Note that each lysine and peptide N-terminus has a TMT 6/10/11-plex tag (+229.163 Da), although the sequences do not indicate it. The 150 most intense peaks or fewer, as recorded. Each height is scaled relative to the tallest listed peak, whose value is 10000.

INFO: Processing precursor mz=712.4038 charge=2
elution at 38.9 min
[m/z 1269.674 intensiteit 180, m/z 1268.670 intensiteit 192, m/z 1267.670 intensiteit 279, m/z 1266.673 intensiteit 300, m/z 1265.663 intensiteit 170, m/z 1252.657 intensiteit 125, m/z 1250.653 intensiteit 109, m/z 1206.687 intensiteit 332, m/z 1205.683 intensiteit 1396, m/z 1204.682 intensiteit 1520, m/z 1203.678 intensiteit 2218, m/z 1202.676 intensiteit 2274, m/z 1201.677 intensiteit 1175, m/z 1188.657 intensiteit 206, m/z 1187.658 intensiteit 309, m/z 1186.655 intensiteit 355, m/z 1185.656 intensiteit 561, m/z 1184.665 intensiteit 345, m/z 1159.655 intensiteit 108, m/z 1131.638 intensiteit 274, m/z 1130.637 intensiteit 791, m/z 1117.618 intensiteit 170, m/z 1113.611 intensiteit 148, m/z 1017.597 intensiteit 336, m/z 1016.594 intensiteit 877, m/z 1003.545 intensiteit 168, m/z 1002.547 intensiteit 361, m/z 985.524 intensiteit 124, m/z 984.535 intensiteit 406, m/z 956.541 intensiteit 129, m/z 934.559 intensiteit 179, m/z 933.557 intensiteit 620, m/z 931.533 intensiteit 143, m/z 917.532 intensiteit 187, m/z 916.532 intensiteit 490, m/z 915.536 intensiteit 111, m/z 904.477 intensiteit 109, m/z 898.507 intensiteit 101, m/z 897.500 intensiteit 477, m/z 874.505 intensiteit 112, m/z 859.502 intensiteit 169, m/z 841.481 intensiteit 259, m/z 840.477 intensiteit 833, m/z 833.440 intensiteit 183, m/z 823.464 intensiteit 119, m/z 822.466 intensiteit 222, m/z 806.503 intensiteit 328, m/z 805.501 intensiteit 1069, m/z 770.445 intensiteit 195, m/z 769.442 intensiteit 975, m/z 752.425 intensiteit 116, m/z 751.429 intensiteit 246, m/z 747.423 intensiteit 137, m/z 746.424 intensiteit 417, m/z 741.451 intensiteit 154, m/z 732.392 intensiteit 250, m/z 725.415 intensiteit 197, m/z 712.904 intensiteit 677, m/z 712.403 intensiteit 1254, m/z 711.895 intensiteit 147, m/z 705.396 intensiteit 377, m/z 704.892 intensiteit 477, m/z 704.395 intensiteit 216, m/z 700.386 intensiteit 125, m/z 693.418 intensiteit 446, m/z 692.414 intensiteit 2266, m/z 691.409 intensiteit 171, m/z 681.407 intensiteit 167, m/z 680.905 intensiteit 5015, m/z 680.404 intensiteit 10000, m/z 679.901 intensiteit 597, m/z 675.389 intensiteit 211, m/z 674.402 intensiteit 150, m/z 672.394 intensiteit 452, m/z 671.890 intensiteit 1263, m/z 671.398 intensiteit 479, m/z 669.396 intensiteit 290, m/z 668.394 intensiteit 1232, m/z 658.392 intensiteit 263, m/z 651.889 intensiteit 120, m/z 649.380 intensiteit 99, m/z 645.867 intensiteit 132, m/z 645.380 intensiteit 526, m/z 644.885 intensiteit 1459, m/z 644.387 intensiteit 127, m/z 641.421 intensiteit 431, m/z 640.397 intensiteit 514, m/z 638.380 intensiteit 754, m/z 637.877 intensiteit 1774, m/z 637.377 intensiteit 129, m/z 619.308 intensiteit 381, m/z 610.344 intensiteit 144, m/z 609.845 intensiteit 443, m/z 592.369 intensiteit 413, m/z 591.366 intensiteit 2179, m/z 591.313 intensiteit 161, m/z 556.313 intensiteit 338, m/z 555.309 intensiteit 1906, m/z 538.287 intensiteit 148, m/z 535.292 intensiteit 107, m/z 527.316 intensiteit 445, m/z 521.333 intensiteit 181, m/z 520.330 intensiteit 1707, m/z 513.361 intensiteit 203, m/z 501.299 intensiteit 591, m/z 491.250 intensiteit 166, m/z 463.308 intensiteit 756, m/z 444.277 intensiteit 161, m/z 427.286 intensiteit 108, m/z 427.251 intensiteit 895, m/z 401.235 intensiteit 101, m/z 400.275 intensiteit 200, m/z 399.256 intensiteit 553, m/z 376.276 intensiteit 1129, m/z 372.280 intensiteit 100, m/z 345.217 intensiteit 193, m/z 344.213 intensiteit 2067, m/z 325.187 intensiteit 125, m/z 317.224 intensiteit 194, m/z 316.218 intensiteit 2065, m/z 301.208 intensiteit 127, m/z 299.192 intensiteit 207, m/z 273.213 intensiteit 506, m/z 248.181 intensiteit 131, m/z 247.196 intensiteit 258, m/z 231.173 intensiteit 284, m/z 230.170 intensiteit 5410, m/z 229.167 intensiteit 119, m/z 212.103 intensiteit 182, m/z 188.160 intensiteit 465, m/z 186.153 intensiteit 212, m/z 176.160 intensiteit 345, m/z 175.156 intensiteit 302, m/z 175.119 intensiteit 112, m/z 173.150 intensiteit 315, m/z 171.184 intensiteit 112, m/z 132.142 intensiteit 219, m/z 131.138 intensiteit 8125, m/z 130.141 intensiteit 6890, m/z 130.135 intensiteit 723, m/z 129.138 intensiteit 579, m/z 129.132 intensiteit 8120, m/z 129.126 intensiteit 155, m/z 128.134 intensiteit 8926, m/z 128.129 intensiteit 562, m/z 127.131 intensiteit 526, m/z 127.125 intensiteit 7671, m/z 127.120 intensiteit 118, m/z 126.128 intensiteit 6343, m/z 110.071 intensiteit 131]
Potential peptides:
1) NM(+15.99)QLTAGSK: firm
Elemental formula: C54[13C]8H108N14[15N]2O19S | Calculated mass: 1422.7906 Da | Mass error: +1.7 ppm | Cleavages seen: 8 of 8 | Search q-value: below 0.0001 | Protein's organism: Homo sapiens | Residues the ladder does not order: none
Ions assigned:
y1 376.276
y2 463.308
y3 520.330
y4 591.366
y5 692.414
y6 805.501
y7 933.557
b1 344.213
b2 491.250
b3 619.308
b4 732.392
b5 833.440
b6 904.477
y5-H2O 674.402
y5-NH3 675.389
y7-NH3 916.532
y8-CH4SO 1016.594
b2-CH4SO 427.251
b3-CH4SO 555.309
b4-CH4SO 668.394
b5-CH4SO 769.442
b6-CH4SO 840.477
b7-CH4SO 897.500
b8-CH4SO 984.535
a1 316.218
a3 591.313
a4 704.395
p-CH4SO^2 680.404
p^2 712.403
intact tag 230.170
reporter ion 126.128
reporter ion 127.120
reporter ion 127.125
reporter ion 127.131
reporter ion 128.129
reporter ion 128.134
reporter ion 129.126
reporter ion 129.132
reporter ion 129.138
reporter ion 130.135
reporter ion 130.141
reporter ion 131.138
reporter ion iso1 132.142
intact tag iso1 231.173
a1 iso1 317.224
b1 iso1 345.217
y3 iso1 521.333
b3-CH4SO iso1 556.313
y4 iso1 592.369
b4-CH4SO iso1 669.396
p-CH4SO^2 iso1 680.905
p-CH4SO^2 iso2 681.407
y5 iso1 693.418
p^2 iso1 712.904
b5-CH4SO iso1 770.445
y6 iso1 806.503
b6-CH4SO iso1 841.481
b7-CH4SO iso1 898.507
y7-NH3 iso1 917.532
y7 iso1 934.559
y8-CH4SO iso1 1017.597

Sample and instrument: The sample derives from Homo sapiens. Peptides were produced with trypsin as the protease. Acquisition: HCD on LTQ Orbitrap.